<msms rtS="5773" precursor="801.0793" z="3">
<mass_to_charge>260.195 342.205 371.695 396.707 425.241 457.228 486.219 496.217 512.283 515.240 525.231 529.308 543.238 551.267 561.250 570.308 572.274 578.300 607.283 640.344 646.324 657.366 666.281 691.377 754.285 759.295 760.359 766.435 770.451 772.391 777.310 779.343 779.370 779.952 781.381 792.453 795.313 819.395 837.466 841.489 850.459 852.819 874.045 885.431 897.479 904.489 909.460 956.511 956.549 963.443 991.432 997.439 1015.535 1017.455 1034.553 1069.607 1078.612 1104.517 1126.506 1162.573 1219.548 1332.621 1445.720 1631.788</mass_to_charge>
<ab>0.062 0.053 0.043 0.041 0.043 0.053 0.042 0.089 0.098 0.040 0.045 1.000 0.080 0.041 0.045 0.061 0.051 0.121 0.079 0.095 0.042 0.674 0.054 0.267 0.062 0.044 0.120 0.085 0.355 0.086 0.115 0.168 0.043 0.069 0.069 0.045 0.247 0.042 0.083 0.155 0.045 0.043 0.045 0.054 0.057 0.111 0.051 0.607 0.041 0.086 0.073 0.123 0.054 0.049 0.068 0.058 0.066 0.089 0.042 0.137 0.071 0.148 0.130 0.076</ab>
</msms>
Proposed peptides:
  DGSISTSM[+15.9949]PVLDLIDAIQPGSIR - 99%
PTMs: oxidation on M8
Monoisotopic mass: 2400.2206 Da
Precursor error: -1.9 ppm
Intensity explained: 59%
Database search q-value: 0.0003
Neutral mass: 2400.216 Da
Order not fixed by the main ion series: D1-T6, S7-M8, P9-V10, P19-R23
Annotated peaks: 529.308 y5+ | 657.366 y6+ | 770.451 y7+ | 841.489 y8+ | 956.511 y9+ | 1069.607 y10+ | 561.250 b6+ | 795.313 b8+ | 991.432 b10+ | 1104.517 b11+ | 1219.548 b12+ | 1332.621 b13+ | 1445.720 b14+ | 1631.788 b16+ | 512.283 y5-NH3+ | 640.344 y6-NH3+ | 543.238 b6-H2O+ | 777.310 b8-H2O+ | 963.443 a10+ | 425.241 internal-PVLD | 457.228 internal-DLID

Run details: The protein sample was treated with trypsin for digestion. Data acquired on timsTOF Pro.